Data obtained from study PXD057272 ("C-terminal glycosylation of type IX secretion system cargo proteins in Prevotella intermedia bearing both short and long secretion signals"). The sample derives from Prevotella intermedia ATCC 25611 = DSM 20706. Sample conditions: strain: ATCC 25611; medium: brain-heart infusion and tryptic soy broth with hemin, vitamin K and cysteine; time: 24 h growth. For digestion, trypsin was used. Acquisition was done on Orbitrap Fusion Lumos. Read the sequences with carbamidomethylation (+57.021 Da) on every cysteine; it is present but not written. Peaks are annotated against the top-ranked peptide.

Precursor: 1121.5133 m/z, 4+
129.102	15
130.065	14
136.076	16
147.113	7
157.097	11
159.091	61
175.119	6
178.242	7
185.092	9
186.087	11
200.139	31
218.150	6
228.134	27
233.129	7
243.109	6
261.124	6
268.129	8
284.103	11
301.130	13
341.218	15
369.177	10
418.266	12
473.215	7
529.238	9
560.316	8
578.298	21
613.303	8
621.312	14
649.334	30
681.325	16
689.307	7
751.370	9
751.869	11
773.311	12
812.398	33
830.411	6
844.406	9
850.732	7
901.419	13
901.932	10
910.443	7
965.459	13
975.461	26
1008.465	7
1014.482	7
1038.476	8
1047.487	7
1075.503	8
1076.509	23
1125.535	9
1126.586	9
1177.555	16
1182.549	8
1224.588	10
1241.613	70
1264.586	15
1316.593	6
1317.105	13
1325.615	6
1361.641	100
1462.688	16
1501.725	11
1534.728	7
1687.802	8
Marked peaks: 147.11 is y1 +K, 218.15 is y2 +A, 418.27 is y4 +SL, 578.30 is y5 +C, 649.33 is y6 +A, 812.40 is y7 +Y, 975.46 is y8 +Y, 1076.51 is y9 +T, 1177.56 is y10 +T, 1264.59 is y11 +S, 1361.64 is y12 +P, 681.33 is y12^2+, 1462.69 is y13 +T, 228.13 is b2 +NL, 341.22 is b3 +L, 1126.59 is b9, 1241.61 is b10 +D, 621.31 is b10^2+, 1501.73 is b12 +PY, 751.37 is b12^2+, 1687.80 is b13 +W, 844.41 is b13^2+, 965.46 is b15^2+ +NQ, 1075.50 is b17^2+ +YG, 1182.55 is b19^2+ +VD, 1325.62 is b22^2+ +NAT, 129.10 is y1-H2O, 1224.59 is b10-NH3, 1038.48 is b16-NH3^2+, 1317.11 is b22-NH3^2+, 200.14 is a2, 157.10 is int. GV, 185.09 is int. PS, 186.09 is int. NA, 233.13 is int. PY-CO, 243.11 is int. NQ, 261.12 is int. PY, 301.13 is int. WN, 473.22 is int. NATW, 529.24 is int. DREQ, 689.31 is int. PYWNQ, 136.08 is Imm-Y, 159.09 is Imm-W, 751.87 is b12^2+ iso1
Proposed peptides:
  NLLKEDREQDPYWNQYGVDNATWNATPSTTYYACSLAK [90%]
Mods: only the fixed ones
Formula: C198H288N52O66S
Theoretical neutral mass: 4482.0499 Da
Matched intensity: 82%
Observed mass: 4482.024 Da